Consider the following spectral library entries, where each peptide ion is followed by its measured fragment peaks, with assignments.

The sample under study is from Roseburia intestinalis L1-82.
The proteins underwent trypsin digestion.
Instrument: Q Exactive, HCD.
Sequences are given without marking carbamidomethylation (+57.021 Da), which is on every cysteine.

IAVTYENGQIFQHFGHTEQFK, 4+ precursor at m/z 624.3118
x: 173.129, intensity: 18
x: 175.119, intensity: 13
x: 183.113, intensity: 7
x: 185.128, intensity: 71, ann: b2
x: 185.165, intensity: 12
x: 186.088, intensity: 7
x: 186.124, intensity: 4
x: 187.144, intensity: 22
x: 192.102, intensity: 4
x: 195.113, intensity: 6
x: 197.129, intensity: 6
x: 199.107, intensity: 26
x: 199.145, intensity: 4
x: 199.181, intensity: 4
x: 200.139, intensity: 6
x: 201.123, intensity: 31
x: 212.103, intensity: 4
x: 213.160, intensity: 11
x: 215.139, intensity: 17
x: 217.134, intensity: 6
x: 221.084, intensity: 33
x: 225.043, intensity: 62
x: 226.043, intensity: 5
x: 226.082, intensity: 4
x: 226.119, intensity: 4
x: 227.103, intensity: 5
x: 229.118, intensity: 6
x: 237.123, intensity: 89
x: 237.134, intensity: 6
x: 239.095, intensity: 100
x: 239.176, intensity: 6
x: 242.150, intensity: 7
x: 244.093, intensity: 5
x: 244.128, intensity: 5
x: 245.129, intensity: 13
x: 247.108, intensity: 5
x: 254.150, intensity: 7, ann: int(AVT-H2O)
x: 265.118, intensity: 41
x: 272.160, intensity: 7, ann: int(AVT)
x: 276.135, intensity: 5
x: 283.104, intensity: 14
x: 284.197, intensity: 12, ann: b3
x: 293.113, intensity: 18
x: 294.182, intensity: 16, ann: y2
x: 295.103, intensity: 53
x: 299.062, intensity: 35
x: 300.061, intensity: 5
x: 300.131, intensity: 7, ann: int(NGQ)
x: 313.115, intensity: 7
x: 329.150, intensity: 5
x: 344.995, intensity: 4
x: 346.177, intensity: 11
x: 355.071, intensity: 5
x: 367.234, intensity: 5, ann: b4-H2O
x: 369.123, intensity: 26
x: 383.194, intensity: 4
x: 385.245, intensity: 6, ann: b4
x: 397.244, intensity: 5
x: 405.214, intensity: 5, ann: y3-NH3
x: 426.203, intensity: 14
x: 523.257, intensity: 28
x: 524.254, intensity: 5
x: 533.272, intensity: 7, ann: y4-H2O
x: 539.235, intensity: 4
x: 551.282, intensity: 5, ann: y4
x: 563.329, intensity: 5
x: 565.775, intensity: 11, ann: y9(2+)
x: 586.365, intensity: 6
x: 618.319, intensity: 5
x: 621.292, intensity: 17, ann: y10-NH3(2+)
x: 652.331, intensity: 15, ann: y5
x: 672.313, intensity: 4
x: 679.390, intensity: 5
x: 689.409, intensity: 4
x: 703.335, intensity: 12, ann: y11(2+)
x: 759.877, intensity: 7, ann: y12(2+)
x: 789.394, intensity: 5, ann: y6
x: 835.407, intensity: 4
x: 846.409, intensity: 20, ann: y7
x: 849.419, intensity: 4
x: 852.920, intensity: 5
x: 900.928, intensity: 6, ann: y15-NH3(2+)
x: 909.440, intensity: 19, ann: y15(2+)
x: 956.440, intensity: 5
x: 965.452, intensity: 7, ann: y16-NH3(2+)
x: 973.964, intensity: 12, ann: y16(2+)
x: 993.480, intensity: 16, ann: y8
x: 1055.496, intensity: 12, ann: y17(2+)
x: 1106.518, intensity: 7
x: 1112.495, intensity: 5
x: 1130.539, intensity: 23, ann: y9
x: 1241.586, intensity: 5, ann: y10-NH3
x: 1405.662, intensity: 11, ann: y11
x: 1448.766, intensity: 4
x: 1519.747, intensity: 5
x: 1815.451, intensity: 4
x: 1965.513, intensity: 4
x: 2326.151, intensity: 4
x: 2366.901, intensity: 5
x: 2385.958, intensity: 4
Chance of being right: 99%

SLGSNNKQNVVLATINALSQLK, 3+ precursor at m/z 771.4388
x: 171.113, intensity: 5, ann: int(LG)
x: 173.092, intensity: 5, ann: int(AT)
x: 173.128, intensity: 100, ann: a2
x: 175.119, intensity: 5
x: 183.113, intensity: 5, ann: b2-H2O
x: 185.128, intensity: 14, ann: int(LA)
x: 185.164, intensity: 11, ann: int(VL-CO)
x: 186.087, intensity: 11, ann: int(NA)
x: 186.124, intensity: 13, ann: int(NV-CO)
x: 187.144, intensity: 19, ann: int(TI-CO)
x: 197.128, intensity: 9, ann: int(TI-H2O)
x: 199.180, intensity: 7
x: 201.123, intensity: 43, ann: b2
x: 204.134, intensity: 5
x: 213.160, intensity: 15, ann: int(VL)
x: 214.118, intensity: 12, ann: int(NV)
x: 215.139, intensity: 13, ann: int(TI)
x: 216.098, intensity: 17, ann: int(SQ)
x: 225.123, intensity: 7
x: 227.175, intensity: 9
x: 228.134, intensity: 10, ann: int(IN)
x: 230.113, intensity: 10
x: 242.150, intensity: 8, ann: int(QL)
x: 243.134, intensity: 5
x: 254.149, intensity: 6
x: 258.108, intensity: 5
x: 258.144, intensity: 18, ann: b3
x: 260.197, intensity: 20, ann: y2
x: 268.165, intensity: 16
x: 286.176, intensity: 10, ann: y5-NH3(2+)
x: 289.162, intensity: 7
x: 299.171, intensity: 23, ann: int(INA)
x: 300.156, intensity: 4
x: 311.171, intensity: 6, ann: int(TIN-H2O)
x: 327.166, intensity: 7, ann: b4-H2O
x: 329.182, intensity: 18, ann: int(TIN)
x: 342.177, intensity: 3, ann: b7-H2O(2+)
x: 353.254, intensity: 6
x: 367.233, intensity: 9
x: 370.245, intensity: 8, ann: y3-H2O
x: 371.228, intensity: 10, ann: y3-NH3
x: 382.209, intensity: 7
x: 388.255, intensity: 11, ann: y3
x: 400.219, intensity: 12, ann: int(ATIN)
x: 407.711, intensity: 5
x: 441.210, intensity: 7, ann: b5-H2O
x: 453.246, intensity: 6
x: 458.234, intensity: 5
x: 463.720, intensity: 19, ann: b9-NH3(2+)
x: 471.254, intensity: 6
x: 472.233, intensity: 39, ann: b9(2+)
x: 475.288, intensity: 65, ann: y4
x: 499.258, intensity: 13
x: 501.243, intensity: 5
x: 504.742, intensity: 9
x: 507.771, intensity: 36
x: 512.763, intensity: 7, ann: b10-H2O(2+)
x: 513.257, intensity: 19, ann: b10-NH3(2+)
x: 513.303, intensity: 6
x: 521.768, intensity: 51, ann: b10(2+)
x: 548.790, intensity: 7
x: 557.302, intensity: 6
x: 562.790, intensity: 8, ann: b11-NH3(2+)
x: 566.332, intensity: 10
x: 571.302, intensity: 18, ann: b11(2+)
x: 573.263, intensity: 7, ann: b6
x: 578.311, intensity: 7
x: 588.372, intensity: 25, ann: y5
x: 627.347, intensity: 6
x: 627.841, intensity: 5, ann: b12(2+)
x: 628.343, intensity: 6, ann: b12(2+) M+1
x: 629.294, intensity: 4
x: 659.408, intensity: 28, ann: y6
x: 701.356, intensity: 6, ann: b7
x: 704.881, intensity: 6, ann: b14-H2O(2+)
x: 743.341, intensity: 19
x: 756.424, intensity: 7, ann: y7-NH3
x: 760.372, intensity: 6
x: 773.451, intensity: 84, ann: y7
x: 811.408, intensity: 6, ann: b8-H2O
x: 814.412, intensity: 8
x: 829.417, intensity: 16, ann: b8
x: 842.404, intensity: 9
x: 862.958, intensity: 5
x: 886.535, intensity: 30, ann: y8
x: 926.438, intensity: 13, ann: b9-NH3
x: 941.475, intensity: 9
x: 943.458, intensity: 32, ann: b9
x: 987.583, intensity: 61, ann: y9
x: 1025.502, intensity: 7, ann: b10-NH3
x: 1040.608, intensity: 7, ann: y10-H2O
x: 1042.526, intensity: 43, ann: b10
x: 1056.579, intensity: 6
x: 1058.619, intensity: 56, ann: y10
x: 1124.573, intensity: 8, ann: b11-NH3
x: 1141.596, intensity: 27, ann: b11
x: 1153.694, intensity: 9, ann: y11-H2O
x: 1171.704, intensity: 56, ann: y11
x: 1270.773, intensity: 16, ann: y12
x: 1271.773, intensity: 17, ann: y12 M+1
Chance of being right: 99%

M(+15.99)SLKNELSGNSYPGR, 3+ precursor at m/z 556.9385
x: 115.087, intensity: 4
x: 117.066, intensity: 2, ann: int(SG-CO)
x: 120.081, intensity: 7
x: 127.050, intensity: 4, ann: int(SG-H2O)
x: 129.102, intensity: 26
x: 130.086, intensity: 4
x: 136.076, intensity: 19, ann: Imm-Y
x: 143.081, intensity: 4
x: 145.061, intensity: 5, ann: int(SG)
x: 147.113, intensity: 5
x: 155.045, intensity: 2
x: 155.081, intensity: 3, ann: int(PG)
x: 155.118, intensity: 3
x: 158.092, intensity: 3, ann: y1-NH3
x: 165.100, intensity: 9, ann: y3(2+)
x: 171.076, intensity: 2, ann: b2-CH4SO
x: 172.071, intensity: 5, ann: int(GN)
x: 172.108, intensity: 7
x: 173.128, intensity: 2, ann: int(SL-CO)
x: 174.087, intensity: 2, ann: int(NS-CO)
x: 175.119, intensity: 22, ann: y1
x: 183.113, intensity: 2, ann: int(SL-H2O)
x: 185.165, intensity: 2
x: 201.123, intensity: 3, ann: int(SL)
x: 202.082, intensity: 4, ann: int(NS)
x: 207.080, intensity: 6, ann: a2
x: 214.082, intensity: 2
x: 215.114, intensity: 2, ann: y2-NH3
x: 218.150, intensity: 3
x: 223.108, intensity: 7
x: 226.082, intensity: 2, ann: int(NE-H2O)
x: 232.140, intensity: 9, ann: y2
x: 235.074, intensity: 15, ann: b2
x: 241.093, intensity: 4, ann: int(SGN-H2O)
x: 242.186, intensity: 3, ann: int(LK)
x: 244.092, intensity: 6, ann: int(NE)
x: 244.165, intensity: 3
x: 248.160, intensity: 4
x: 259.103, intensity: 8, ann: int(SGN)
x: 269.160, intensity: 5
x: 284.160, intensity: 3, ann: b3-CH4SO
x: 305.182, intensity: 3
x: 312.166, intensity: 28, ann: y3-NH3
x: 314.176, intensity: 3
x: 320.163, intensity: 3, ann: a3
x: 328.126, intensity: 3
x: 328.174, intensity: 2
x: 329.193, intensity: 100, ann: y3
x: 330.148, intensity: 4, ann: b3-H2O
x: 337.171, intensity: 2
x: 338.164, intensity: 2, ann: y6-H2O(2+)
x: 346.135, intensity: 4, ann: int(SGNS)
x: 346.175, intensity: 6
x: 348.158, intensity: 12, ann: b3
x: 351.167, intensity: 4, ann: b6-H2O(2+)
x: 357.176, intensity: 3, ann: int(NEL)
x: 360.172, intensity: 8, ann: b6(2+)
x: 370.719, intensity: 5
x: 372.188, intensity: 3, ann: int(KNE)
x: 377.145, intensity: 5
x: 393.713, intensity: 6
x: 394.205, intensity: 3
x: 402.717, intensity: 7
x: 430.718, intensity: 4
x: 457.277, intensity: 2
x: 460.230, intensity: 2, ann: b8(2+)
x: 464.177, intensity: 5
x: 468.245, intensity: 2
x: 475.231, intensity: 3, ann: y4-NH3
x: 476.253, intensity: 2, ann: b4
x: 485.271, intensity: 5, ann: int(LKNE)
x: 492.256, intensity: 33, ann: y4
x: 531.296, intensity: 2
x: 554.293, intensity: 3
x: 561.278, intensity: 2, ann: y5-H2O
x: 572.307, intensity: 3
x: 573.338, intensity: 4
x: 579.288, intensity: 42, ann: y5
x: 589.273, intensity: 4, ann: b11(2+)
x: 590.297, intensity: 5, ann: b5
x: 655.339, intensity: 6, ann: b6-CH4SO
x: 661.328, intensity: 2, ann: y12(2+)
x: 676.303, intensity: 5, ann: y6-NH3
x: 691.343, intensity: 4, ann: a6
x: 693.330, intensity: 17, ann: y6
x: 701.329, intensity: 3, ann: b6-H2O
x: 702.314, intensity: 2, ann: b6-NH3
x: 719.339, intensity: 34, ann: b6
x: 732.339, intensity: 2, ann: y7-H2O
x: 733.326, intensity: 12, ann: y7-NH3
x: 750.352, intensity: 33, ann: y7
x: 764.887, intensity: 2
x: 768.423, intensity: 2, ann: b7-CH4SO
x: 819.374, intensity: 6, ann: y8-H2O
x: 820.358, intensity: 20, ann: y8-NH3
x: 832.420, intensity: 6, ann: b7
x: 837.384, intensity: 57, ann: y8
x: 919.453, intensity: 2, ann: b8
x: 950.465, intensity: 4, ann: y9
x: 976.474, intensity: 2, ann: b9
Chance of being right: 99%

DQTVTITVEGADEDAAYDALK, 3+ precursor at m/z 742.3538
x: 157.134, intensity: 27
x: 159.076, intensity: 18
x: 159.092, intensity: 32
x: 169.061, intensity: 14
x: 169.097, intensity: 15
x: 169.133, intensity: 15
x: 171.113, intensity: 32
x: 173.128, intensity: 52
x: 175.119, intensity: 42
x: 183.113, intensity: 21
x: 185.128, intensity: 31
x: 185.165, intensity: 30
x: 186.087, intensity: 14
x: 186.124, intensity: 19
x: 187.071, intensity: 45
x: 187.144, intensity: 27
x: 197.128, intensity: 28
x: 199.071, intensity: 15
x: 199.180, intensity: 40
x: 200.139, intensity: 14
x: 201.087, intensity: 14
x: 201.123, intensity: 64
x: 212.103, intensity: 20
x: 213.087, intensity: 21
x: 213.160, intensity: 16
x: 214.118, intensity: 15
x: 215.139, intensity: 39
x: 216.098, intensity: 19, ann: a2
x: 217.082, intensity: 28
x: 226.082, intensity: 16, ann: b2-H2O
x: 226.118, intensity: 17
x: 227.066, intensity: 24, ann: b2-NH3
x: 227.102, intensity: 15
x: 227.175, intensity: 19
x: 228.134, intensity: 18
x: 229.118, intensity: 33
x: 233.165, intensity: 77
x: 240.134, intensity: 23
x: 242.150, intensity: 26
x: 243.134, intensity: 15
x: 244.093, intensity: 100, ann: b2
x: 245.077, intensity: 29
x: 249.123, intensity: 19
x: 258.109, intensity: 18, ann: int(EGA)
x: 258.145, intensity: 30
x: 260.197, intensity: 23, ann: y2
x: 261.160, intensity: 22
x: 284.160, intensity: 26
x: 286.139, intensity: 24, ann: int(VEG)
x: 298.176, intensity: 16, ann: int(TIT-H2O)
x: 299.062, intensity: 16
x: 316.187, intensity: 14, ann: int(TIT)
x: 327.130, intensity: 68, ann: b3-H2O
x: 330.166, intensity: 15, ann: int(TVE)
x: 331.234, intensity: 35, ann: y3
x: 345.140, intensity: 38, ann: b3
x: 350.134, intensity: 28, ann: int(AYD)
x: 355.124, intensity: 16
x: 360.104, intensity: 14, ann: int(DED)
x: 371.193, intensity: 14
x: 373.135, intensity: 19, ann: int(EGAD)
x: 376.259, intensity: 28
x: 397.243, intensity: 23
x: 426.198, intensity: 54, ann: b4-H2O
x: 444.207, intensity: 16, ann: b4
x: 446.261, intensity: 41, ann: y4
x: 480.255, intensity: 21
x: 509.236, intensity: 18
x: 516.250, intensity: 18
x: 527.246, intensity: 28, ann: b5-H2O
x: 545.254, intensity: 14, ann: b5
x: 589.332, intensity: 25
x: 609.324, intensity: 54, ann: y5
x: 622.316, intensity: 15
x: 640.331, intensity: 18, ann: b6-H2O
x: 676.362, intensity: 68
x: 679.333, intensity: 17
x: 680.362, intensity: 46, ann: y6
x: 721.370, intensity: 15
x: 723.367, intensity: 21
x: 738.340, intensity: 23
x: 751.398, intensity: 44, ann: y7
x: 784.470, intensity: 17
x: 789.447, intensity: 62
x: 820.434, intensity: 27
x: 866.423, intensity: 58, ann: y8
x: 871.494, intensity: 14
x: 888.514, intensity: 44
x: 925.961, intensity: 36
x: 952.472, intensity: 41
x: 959.505, intensity: 42
x: 995.466, intensity: 31, ann: y9
x: 1031.486, intensity: 36
x: 1051.545, intensity: 17
x: 1058.623, intensity: 24
x: 1110.496, intensity: 45, ann: y10
x: 1152.594, intensity: 17
x: 1226.549, intensity: 19
x: 1238.552, intensity: 50, ann: y12
x: 1367.594, intensity: 25, ann: y13
Chance of being right: 99%

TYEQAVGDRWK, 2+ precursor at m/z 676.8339
x: 101.071, intensity: 11, ann: Imm-Q
x: 101.108, intensity: 1, ann: Imm-K
x: 102.055, intensity: 4, ann: Imm-E
x: 110.071, intensity: 8
x: 120.081, intensity: 3
x: 129.066, intensity: 4
x: 129.102, intensity: 25, ann: y1-H2O
x: 130.086, intensity: 7, ann: y1-NH3
x: 136.076, intensity: 17, ann: Imm-Y
x: 141.102, intensity: 1
x: 143.118, intensity: 4
x: 147.076, intensity: 4
x: 147.113, intensity: 9, ann: y1
x: 159.092, intensity: 1, ann: Imm-W
x: 172.108, intensity: 2, ann: int(QA-CO)
x: 174.092, intensity: 1
x: 175.119, intensity: 4
x: 185.165, intensity: 1
x: 186.124, intensity: 1
x: 192.102, intensity: 3
x: 193.097, intensity: 4
x: 200.103, intensity: 4, ann: int(QA)
x: 201.123, intensity: 2
x: 212.103, intensity: 1
x: 215.139, intensity: 1
x: 218.150, intensity: 1
x: 225.098, intensity: 1
x: 226.118, intensity: 1
x: 230.114, intensity: 1, ann: int(EQ-CO)
x: 235.120, intensity: 1
x: 237.123, intensity: 100, ann: a2
x: 239.113, intensity: 1
x: 240.098, intensity: 10, ann: int(EQ-H2O)
x: 247.107, intensity: 1, ann: b2-H2O
x: 249.098, intensity: 2
x: 258.108, intensity: 9, ann: int(EQ)
x: 264.174, intensity: 4
x: 265.118, intensity: 39, ann: b2
x: 267.108, intensity: 2
x: 276.167, intensity: 5
x: 284.125, intensity: 1
x: 293.113, intensity: 5, ann: int(YE)
x: 311.134, intensity: 6, ann: int(EQA-H2O)
x: 329.144, intensity: 1, ann: int(EQA)
x: 329.159, intensity: 1, ann: int(GDR)
x: 331.175, intensity: 1, ann: y5(2+)
x: 333.191, intensity: 1, ann: y2
x: 376.151, intensity: 2, ann: b3-H2O
x: 382.208, intensity: 1
x: 394.161, intensity: 11, ann: b3
x: 410.202, intensity: 1
x: 411.187, intensity: 4
x: 421.171, intensity: 2, ann: int(YEQ)
x: 428.224, intensity: 1, ann: int(VGDR)
x: 447.188, intensity: 1
x: 471.252, intensity: 5, ann: y8-H2O(2+)
x: 471.745, intensity: 5, ann: y8-NH3(2+)
x: 480.257, intensity: 4, ann: y8(2+)
x: 489.291, intensity: 9, ann: y3
x: 490.234, intensity: 1
x: 492.212, intensity: 1, ann: int(YEQA)
x: 504.208, intensity: 1, ann: b4-H2O
x: 522.218, intensity: 4, ann: b4
x: 527.259, intensity: 5
x: 533.246, intensity: 2
x: 535.773, intensity: 8, ann: y9-H2O(2+)
x: 544.778, intensity: 10, ann: y9(2+)
x: 575.244, intensity: 1, ann: b5-H2O
x: 591.804, intensity: 1
x: 593.257, intensity: 6, ann: b5
x: 604.320, intensity: 3, ann: y4
x: 613.367, intensity: 2
x: 632.315, intensity: 3
x: 643.332, intensity: 3, ann: y5-H2O
x: 661.341, intensity: 31, ann: y5
x: 667.823, intensity: 4, ann: parent-H2O(2+)
x: 703.350, intensity: 1
x: 742.394, intensity: 1, ann: y6-H2O
x: 743.381, intensity: 3, ann: y6-NH3
x: 760.410, intensity: 23, ann: y6
x: 763.407, intensity: 3
x: 770.396, intensity: 1
x: 785.367, intensity: 1
x: 814.420, intensity: 2, ann: y7-NH3
x: 831.447, intensity: 30, ann: y7
x: 941.489, intensity: 1, ann: y8-H2O
x: 942.480, intensity: 4, ann: y8-NH3
x: 951.542, intensity: 1
x: 959.506, intensity: 17, ann: y8
x: 1052.500, intensity: 1
x: 1054.513, intensity: 1
x: 1070.529, intensity: 3, ann: y9-H2O
x: 1071.526, intensity: 5, ann: y9-NH3
x: 1088.549, intensity: 22, ann: y9
x: 1090.544, intensity: 2
x: 1106.520, intensity: 1
x: 1119.503, intensity: 1
Chance of being right: 99%